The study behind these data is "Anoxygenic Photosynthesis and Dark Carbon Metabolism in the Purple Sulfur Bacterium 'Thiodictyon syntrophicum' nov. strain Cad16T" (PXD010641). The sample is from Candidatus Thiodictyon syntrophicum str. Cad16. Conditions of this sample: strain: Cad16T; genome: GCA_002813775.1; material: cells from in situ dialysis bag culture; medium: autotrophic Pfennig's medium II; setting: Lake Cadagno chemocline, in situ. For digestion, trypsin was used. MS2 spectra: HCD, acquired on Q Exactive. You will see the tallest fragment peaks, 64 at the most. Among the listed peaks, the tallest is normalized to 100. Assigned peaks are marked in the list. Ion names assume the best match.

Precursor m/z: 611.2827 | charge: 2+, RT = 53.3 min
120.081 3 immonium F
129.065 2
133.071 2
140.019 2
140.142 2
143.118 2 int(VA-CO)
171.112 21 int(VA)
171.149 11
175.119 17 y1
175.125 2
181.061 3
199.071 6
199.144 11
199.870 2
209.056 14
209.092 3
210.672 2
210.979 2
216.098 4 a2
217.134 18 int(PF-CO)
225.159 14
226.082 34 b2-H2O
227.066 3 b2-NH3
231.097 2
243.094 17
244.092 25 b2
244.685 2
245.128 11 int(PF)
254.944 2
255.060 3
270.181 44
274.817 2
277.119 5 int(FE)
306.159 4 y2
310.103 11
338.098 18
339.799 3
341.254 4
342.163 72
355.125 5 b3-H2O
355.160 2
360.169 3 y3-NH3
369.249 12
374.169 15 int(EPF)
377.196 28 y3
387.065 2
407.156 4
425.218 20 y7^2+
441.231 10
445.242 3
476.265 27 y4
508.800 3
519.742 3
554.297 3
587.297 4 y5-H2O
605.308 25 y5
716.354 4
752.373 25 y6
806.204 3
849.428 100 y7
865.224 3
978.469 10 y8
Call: ENEPFEVAMR (firm, 99%)
Modifications: none
Chemical formula: C52H80N14O18S
Explained intensity: 57%
Bonds covered: 8 of 9
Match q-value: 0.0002
Source protein: Small ribosomal subunit protein bS21 (rpsU, A0A2K8UC83)
Residues: 8-17
Measured neutral mass: 1220.551 Da